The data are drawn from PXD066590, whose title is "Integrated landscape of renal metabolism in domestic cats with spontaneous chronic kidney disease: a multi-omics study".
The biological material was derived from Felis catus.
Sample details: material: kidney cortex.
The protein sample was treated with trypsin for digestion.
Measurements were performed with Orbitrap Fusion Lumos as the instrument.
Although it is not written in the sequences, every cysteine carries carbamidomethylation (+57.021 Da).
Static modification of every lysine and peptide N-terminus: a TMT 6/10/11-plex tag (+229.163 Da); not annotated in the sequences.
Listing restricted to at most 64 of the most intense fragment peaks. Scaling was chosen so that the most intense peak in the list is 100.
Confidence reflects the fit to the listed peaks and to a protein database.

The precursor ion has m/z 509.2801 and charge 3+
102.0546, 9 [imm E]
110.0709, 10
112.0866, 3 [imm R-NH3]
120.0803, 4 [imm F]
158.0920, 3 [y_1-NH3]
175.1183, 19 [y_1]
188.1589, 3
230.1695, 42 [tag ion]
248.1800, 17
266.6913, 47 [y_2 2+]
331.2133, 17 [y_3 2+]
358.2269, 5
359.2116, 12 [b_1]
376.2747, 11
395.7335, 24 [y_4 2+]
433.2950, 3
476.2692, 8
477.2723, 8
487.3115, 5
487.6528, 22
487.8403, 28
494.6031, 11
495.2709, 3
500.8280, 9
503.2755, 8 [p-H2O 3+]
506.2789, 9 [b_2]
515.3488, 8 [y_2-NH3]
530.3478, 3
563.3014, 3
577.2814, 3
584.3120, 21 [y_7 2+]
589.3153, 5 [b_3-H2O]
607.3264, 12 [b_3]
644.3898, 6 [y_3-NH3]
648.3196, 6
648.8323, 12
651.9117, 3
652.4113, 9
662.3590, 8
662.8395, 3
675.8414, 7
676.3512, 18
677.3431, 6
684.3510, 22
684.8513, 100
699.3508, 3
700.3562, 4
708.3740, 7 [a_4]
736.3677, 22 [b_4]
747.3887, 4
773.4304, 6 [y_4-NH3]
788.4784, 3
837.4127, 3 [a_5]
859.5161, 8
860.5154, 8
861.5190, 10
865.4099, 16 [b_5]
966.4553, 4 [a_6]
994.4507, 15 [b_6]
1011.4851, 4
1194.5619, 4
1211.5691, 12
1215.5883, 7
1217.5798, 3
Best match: EFTEEEKR
Match confidence: very high, 99%
PTMs: only the fixed ones
Bond coverage: 7 of 7
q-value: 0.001
Protein's organism: Felis catus
Precursor neutral mass: 1524.818 Da
Termini: one end was not made by the enzyme
Residues the ladder does not order: none